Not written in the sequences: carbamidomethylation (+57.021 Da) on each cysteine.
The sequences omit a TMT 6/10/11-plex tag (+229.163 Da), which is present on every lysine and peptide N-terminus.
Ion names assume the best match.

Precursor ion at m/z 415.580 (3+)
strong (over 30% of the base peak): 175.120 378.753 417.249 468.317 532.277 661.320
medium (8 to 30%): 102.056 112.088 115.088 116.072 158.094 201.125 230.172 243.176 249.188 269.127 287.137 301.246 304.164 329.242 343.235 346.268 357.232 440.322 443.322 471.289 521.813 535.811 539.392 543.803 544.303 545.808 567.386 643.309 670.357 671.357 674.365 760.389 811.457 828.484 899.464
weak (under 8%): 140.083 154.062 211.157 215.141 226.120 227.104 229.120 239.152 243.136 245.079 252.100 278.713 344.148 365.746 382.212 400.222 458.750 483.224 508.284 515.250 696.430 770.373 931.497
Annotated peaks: 102.06 = imm. E, 112.09 = imm. R-NH3, 158.09 = y1-NH3, 175.12 = y1, 201.13 = internal VE-CO, 215.14 = internal LE-CO, 229.12 = internal VE, 230.17 = intact tag, 243.14 = internal LE, 243.18 = b2(2+), 245.08 = internal ED, 287.14 = y2-NH3, 301.25 = a1, 304.16 = y2, 329.24 = b1, 344.15 = internal VED, 357.23 = b4(2+), 400.22 = y3-NH3, 417.25 = y3, 458.75 = y7(2+), 468.32 = b2-NH3, 471.29 = b6(2+), 515.25 = y4-NH3, 532.28 = y4, 535.81 = b7(2+), 567.39 = b3-NH3, 643.31 = y5-H2O, 661.32 = y5, 696.43 = b4-NH3, 760.39 = y6, 811.46 = b5-NH3, 828.48 = b5, 899.46 = y7-NH3
Proposed sequence: VRVEDLER - high, 99%
Elemental formula: C50[13C]4H94N15[15N]O17
Monoisotopic mass: 1243.7087 Da
Cleavages seen: 7 of 7
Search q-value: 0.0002
From protein: Aminotransferase (Dhaf_2403, B8FTJ7)
Residues: 150-157
Observed mass: 1243.718 Da
Order not shown by the fragments: none

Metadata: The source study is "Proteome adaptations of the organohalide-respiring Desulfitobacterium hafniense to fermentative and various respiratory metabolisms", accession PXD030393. Sample species: Desulfitobacterium hafniense DCB-2. Conditions of this sample: strain: DCB-2; material: cells; extract: OFF-Gel peptide fraction; fraction: 02. Digestion of the proteins employed trypsin. Instrument: Orbitrap Fusion Lumos (fragmentation by HCD).